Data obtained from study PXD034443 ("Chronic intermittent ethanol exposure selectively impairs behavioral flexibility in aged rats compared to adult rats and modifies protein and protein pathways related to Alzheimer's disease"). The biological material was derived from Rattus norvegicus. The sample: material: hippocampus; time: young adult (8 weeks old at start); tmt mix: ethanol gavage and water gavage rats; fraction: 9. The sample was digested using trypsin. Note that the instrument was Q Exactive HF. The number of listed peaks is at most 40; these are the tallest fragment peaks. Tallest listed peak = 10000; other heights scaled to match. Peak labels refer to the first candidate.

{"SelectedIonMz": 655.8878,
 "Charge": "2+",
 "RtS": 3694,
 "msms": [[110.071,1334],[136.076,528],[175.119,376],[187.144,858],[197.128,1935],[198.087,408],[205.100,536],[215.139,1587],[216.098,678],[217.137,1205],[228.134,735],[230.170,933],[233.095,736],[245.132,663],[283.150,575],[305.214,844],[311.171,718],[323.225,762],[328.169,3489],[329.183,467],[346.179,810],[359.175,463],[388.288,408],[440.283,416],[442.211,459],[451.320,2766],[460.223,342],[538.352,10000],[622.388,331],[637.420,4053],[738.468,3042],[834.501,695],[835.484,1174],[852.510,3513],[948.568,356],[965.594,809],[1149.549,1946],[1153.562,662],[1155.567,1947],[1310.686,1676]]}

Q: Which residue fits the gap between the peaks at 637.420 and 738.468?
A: The distance between the peaks is 101.048, which fits the residue mass of threonine (T), 101.048.

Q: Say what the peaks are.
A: 187.14 a_2, 197.13 b_2-H2O, 198.09 internal NT-H2O, 205.10 internal TM-CO, 215.14 b_2, 216.10 internal NT, 217.14 internal ML-CO, 228.13 internal LN, 233.10 internal TM, 245.13 internal ML, 305.21 intact tag, 311.17 internal LNT-H2O, 328.17 b_3-H2O, 329.18 internal LNT, 346.18 b_3, 359.18 internal MLN, 451.32 y_1, 460.22 internal TMLN, 538.35 y_2, 637.42 y_3, 738.47 y_4, 834.50 y_5-H2O, 835.48 y_5-NH3, 852.51 y_5, 948.57 y_6-NH3, 965.59 y_6

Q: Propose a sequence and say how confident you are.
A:
  LTMLNTVSK[TMTpro] (very high)

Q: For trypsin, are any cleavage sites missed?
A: Zero missed sites.

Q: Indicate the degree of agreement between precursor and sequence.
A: theoretical_mz=655.8873; error=+0.8 ppm.